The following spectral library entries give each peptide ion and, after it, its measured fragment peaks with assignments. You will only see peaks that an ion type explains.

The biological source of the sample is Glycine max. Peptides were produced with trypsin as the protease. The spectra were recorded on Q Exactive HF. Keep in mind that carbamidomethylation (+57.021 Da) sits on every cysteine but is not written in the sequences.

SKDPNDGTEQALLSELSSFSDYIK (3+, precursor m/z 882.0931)
183.112 5 "int LS-H2O"
189.086 5 "int SE-CO"
199.180 6 "int LL-CO"
201.123 6 "int LS"
212.102 5 "int PN"
216.133 23 "b2"
217.082 18 "int SE"
227.175 5 "int LL"
260.196 18 "y2"
312.155 7 "int LSE-H2O"
327.129 6 "int DPN"
330.165 6 "int LSE"
331.161 22 "b3"
366.128 7 "int SDY"
423.259 23 "y3"
527.724 6 "b10-H2O 2+"
538.285 14 "y4"
563.244 11 "b11-H2O 2+"
563.735 5 "b11-NH3 2+"
572.242 26 "b11 2+"
619.779 6 "b12-H2O 2+"
625.320 29 "y5"
628.793 13 "b12 2+"
657.283 7 "b6"
772.391 28 "y6"
797.344 6 "b8-H2O"
859.420 47 "y7"
928.435 6 "y8-H2O"
944.399 5 "b9"
946.448 100 "y8"
1045.492 5 "b20-NH3 2+"
1059.533 47 "y9"
1072.469 6 "b10"
1126.473 7 "b11-NH3"
1143.487 37 "b11"
1188.564 23 "y10"
1256.575 30 "b12"
1257.594 29 "y11-H2O"
1258.570 6 "y11-NH3"
1275.610 60 "y11"
1370.663 11 "y12-H2O"
1388.696 25 "y12"
Estimated probability: 99%

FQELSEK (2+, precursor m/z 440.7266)
84.045 3 "Imm-E-H2O"
84.081 7 "Imm-K-NH3"
86.097 51 "Imm-L/I"
102.055 8 "Imm-E"
120.081 100 "Imm-F"
129.102 9 "y1-H2O"
130.086 6 "y1-NH3"
147.113 11 "y1"
183.113 3 "int LS-H2O"
199.071 3 "int SE-H2O"
201.123 7 "int LS"
215.139 2 "int EL-CO"
217.082 2 "int SE"
243.135 2 "int EL"
258.109 1 "int QE"
258.145 5 "y2-H2O"
259.108 4 "b2-NH3"
276.131 5 "b2"
276.158 4 "y2"
358.184 3 "y6-H2O 2+"
363.186 13 "y3"
476.271 6 "y4"
587.306 5 "y5-H2O"
605.314 10 "y5"
716.342 6 "y6-NH3"
733.363 2 "y6"
Estimated probability: 90%

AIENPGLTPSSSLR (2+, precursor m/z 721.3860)
102.055 9 "Imm-E"
143.118 9 "int GL-CO"
155.081 27 "int PG"
157.133 85 "a2"
171.113 8 "int GL"
175.119 36 "y1"
185.128 60 "b2"
216.098 8 "int EN-CO"
226.081 16 "int EN-H2O"
244.092 25 "int EN"
268.165 7 "int PGL"
314.171 23 "b3"
507.778 5 "y10 2+"
565.263 9 "b6-NH3"
629.319 5 "y12 2+"
646.350 97 "y6"
747.395 57 "y7"
860.474 16 "y8"
917.495 25 "y9"
1014.560 100 "y10"
1128.581 17 "y11"
Estimated probability: 99%